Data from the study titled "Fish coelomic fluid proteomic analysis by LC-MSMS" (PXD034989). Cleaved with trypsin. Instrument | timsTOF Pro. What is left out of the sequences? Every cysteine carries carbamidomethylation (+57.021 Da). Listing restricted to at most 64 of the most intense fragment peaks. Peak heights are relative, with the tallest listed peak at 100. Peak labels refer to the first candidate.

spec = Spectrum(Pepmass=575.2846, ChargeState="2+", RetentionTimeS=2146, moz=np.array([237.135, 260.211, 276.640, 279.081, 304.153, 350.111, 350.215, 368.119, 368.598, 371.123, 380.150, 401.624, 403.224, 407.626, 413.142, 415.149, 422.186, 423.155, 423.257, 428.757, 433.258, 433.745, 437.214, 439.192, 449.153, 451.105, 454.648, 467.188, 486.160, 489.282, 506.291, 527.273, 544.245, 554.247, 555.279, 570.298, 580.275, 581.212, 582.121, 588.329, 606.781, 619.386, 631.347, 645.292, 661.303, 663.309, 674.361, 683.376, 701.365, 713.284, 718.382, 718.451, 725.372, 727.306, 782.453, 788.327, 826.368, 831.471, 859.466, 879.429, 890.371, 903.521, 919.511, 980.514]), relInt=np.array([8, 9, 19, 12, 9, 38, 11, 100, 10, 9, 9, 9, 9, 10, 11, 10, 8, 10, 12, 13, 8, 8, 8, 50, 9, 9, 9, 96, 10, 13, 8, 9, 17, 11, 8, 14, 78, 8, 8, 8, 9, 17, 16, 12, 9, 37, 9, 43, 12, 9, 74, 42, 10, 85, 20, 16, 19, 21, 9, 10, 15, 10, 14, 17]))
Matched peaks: y3 +YLK = 423.257, y4 +M[Oxidation] = 570.298, y5 +I = 683.376, y6 +V = 782.453, y7 +H = 919.511, b3 +DDH = 368.119, b4 +V = 467.188, b5 +I = 580.275, b6 +M[Oxidation] = 727.306, b7 +Y = 890.371, y5-CH4SO = 619.386, y6-CH4SO = 718.451, b3-H2O = 350.111, b6-CH4SO = 663.309, b7-CH4SO = 826.368, a4 = 439.192, int. HV = 237.135
Best hit: DDHVIM[Oxidation]YLK [firm]
Precursor mass error: +0.9 ppm; Intensity explained: 55%; Bonds covered: 6 of 8; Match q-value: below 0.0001; Measured neutral mass: 1148.555 Da